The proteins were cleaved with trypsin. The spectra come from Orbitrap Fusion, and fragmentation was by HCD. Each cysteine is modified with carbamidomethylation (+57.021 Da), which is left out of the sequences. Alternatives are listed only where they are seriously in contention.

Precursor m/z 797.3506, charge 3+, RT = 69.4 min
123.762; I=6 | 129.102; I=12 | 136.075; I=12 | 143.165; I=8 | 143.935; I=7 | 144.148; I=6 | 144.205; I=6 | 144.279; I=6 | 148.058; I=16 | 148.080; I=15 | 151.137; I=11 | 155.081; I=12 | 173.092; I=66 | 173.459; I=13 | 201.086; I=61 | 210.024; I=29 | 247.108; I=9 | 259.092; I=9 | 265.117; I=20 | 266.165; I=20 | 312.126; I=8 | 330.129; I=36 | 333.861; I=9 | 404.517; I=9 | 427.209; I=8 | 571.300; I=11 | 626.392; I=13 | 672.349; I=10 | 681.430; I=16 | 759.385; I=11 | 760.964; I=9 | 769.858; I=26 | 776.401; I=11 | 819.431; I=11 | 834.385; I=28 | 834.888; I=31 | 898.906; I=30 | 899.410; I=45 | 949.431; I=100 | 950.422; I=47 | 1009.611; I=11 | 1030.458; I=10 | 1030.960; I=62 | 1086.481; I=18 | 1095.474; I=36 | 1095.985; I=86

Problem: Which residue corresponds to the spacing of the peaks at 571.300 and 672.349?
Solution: Observed 101.049, residue mass 101.048, matched to threonine (T).

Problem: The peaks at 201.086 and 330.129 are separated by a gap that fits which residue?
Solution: The difference is 129.043, which corresponds to glutamate (E), residue mass 129.043.

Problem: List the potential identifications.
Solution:
1. AEEYTEETEER[+6.0201]EESTTGFDK[+4.0251] (confidence 99%)

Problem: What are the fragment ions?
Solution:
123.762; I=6 [n/a] | 129.102; I=12 [n/a] | 136.075; I=12 [imm Y] | 143.165; I=8 [n/a] | 143.935; I=7 [n/a] | 144.148; I=6 [n/a] | 144.205; I=6 [n/a] | 144.279; I=6 [n/a] | 148.058; I=16 [n/a] | 148.080; I=15 [n/a] | 151.137; I=11 [y1] | 155.081; I=12 [n/a] | 173.092; I=66 [a2] | 173.459; I=13 [n/a] | 201.086; I=61 [b2] | 210.024; I=29 [n/a] | 247.108; I=9 [internal-YT-H2O] | 259.092; I=9 [internal-EE] | 265.117; I=20 [internal-YT] | 266.165; I=20 [y2] | 312.126; I=8 [n/a] | 330.129; I=36 [b3] | 333.861; I=9 [n/a] | 404.517; I=9 [n/a] | 427.209; I=8 [n/a] | 571.300; I=11 [y5] | 626.392; I=13 [n/a] | 672.349; I=10 [y6] | 681.430; I=16 [n/a] | 759.385; I=11 [y7] | 760.964; I=9 [n/a] | 769.858; I=26 [y13++] | 776.401; I=11 [n/a] | 819.431; I=11 [n/a] | 834.385; I=28 [y14++] | 834.888; I=31 [y14++ M+1] | 898.906; I=30 [y15++] | 899.410; I=45 [y15++ M+1] | 949.431; I=100 [y16++] | 950.422; I=47 [n/a] | 1009.611; I=11 [n/a] | 1030.458; I=10 [n/a] | 1030.960; I=62 [y17++] | 1086.481; I=18 [y18-H2O++] | 1095.474; I=36 [y18++] | 1095.985; I=86 [y18++ M+1]

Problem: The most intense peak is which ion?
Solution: The peak at m/z 949.431 is y16++: the last 16 residues (TEETEEREESTTGFDK), charge 2+.

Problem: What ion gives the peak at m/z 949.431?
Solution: The ion observed at m/z 949.431 is y16++. It represents the last 16 residues (TEETEEREESTTGFDK), charge 2+.